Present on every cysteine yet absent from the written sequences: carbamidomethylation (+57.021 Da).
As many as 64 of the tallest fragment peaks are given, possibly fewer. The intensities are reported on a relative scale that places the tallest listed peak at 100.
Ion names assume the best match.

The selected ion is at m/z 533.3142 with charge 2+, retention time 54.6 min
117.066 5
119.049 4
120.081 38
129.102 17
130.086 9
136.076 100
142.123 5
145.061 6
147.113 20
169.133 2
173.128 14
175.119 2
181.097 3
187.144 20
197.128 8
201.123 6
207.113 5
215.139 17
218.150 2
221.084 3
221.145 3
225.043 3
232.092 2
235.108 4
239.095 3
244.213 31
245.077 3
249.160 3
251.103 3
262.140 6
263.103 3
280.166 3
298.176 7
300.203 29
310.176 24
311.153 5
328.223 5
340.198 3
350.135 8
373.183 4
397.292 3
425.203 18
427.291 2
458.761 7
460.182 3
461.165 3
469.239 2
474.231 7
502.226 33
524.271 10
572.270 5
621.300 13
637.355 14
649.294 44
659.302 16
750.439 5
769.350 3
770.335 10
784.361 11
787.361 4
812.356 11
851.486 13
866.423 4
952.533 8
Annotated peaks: [(147.113, "y1 +K"), (262.140, "y2 +D"), (425.203, "y3 +Y"), (524.271, "y4 +V"), (637.355, "y5 +I"), (750.439, "y6 +I"), (851.486, "y7 +T"), (952.533, "y8 +T"), (215.139, "b2 +IT"), (129.102, "y1-18"), (130.086, "y1-17"), (310.176, "y5-18^2+"), (197.128, "b2-18"), (298.176, "b3-18"), (187.144, "a2"), (328.223, "internal TII"), (427.291, "internal TIIV"), (136.076, "Imm-Y")]
Peptide matches:
* ITTIIVYDK (confidence 0.99)
PTMs: none; Monoisotopic mass: 1064.6118 Da; Share of listed intensity explained: 44%; Backbone bonds with an ion: 8 of 8; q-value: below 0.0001; Source protein: Uncharacterized protein (EHI_035980, C4M7F7); Protein positions: 320-328; Measured neutral mass: 1064.614 Da; Order not shown by the fragments: none
Another precursor seems to contribute: TRDEFYQSFDYK, charge 3, m/z 533.58; its peaks: b3 373.183, b4 502.226, y4 572.270, b5 649.294, y5 659.302, y6 787.361, b6 812.356

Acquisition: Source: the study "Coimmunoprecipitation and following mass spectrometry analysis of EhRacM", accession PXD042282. The sample under study is from Entamoeba histolytica HM-1:IMSS. Recorded for this sample: strain: HM-1:IMSS; material: trophozoites; genotype: empty vector (pEhEx-HA mock); treatment: DSP crosslinking; medium: BIS medium; extract: anti-HA co-immunoprecipitation eluate. The digestion used trypsin. The data come from Orbitrap Fusion Lumos.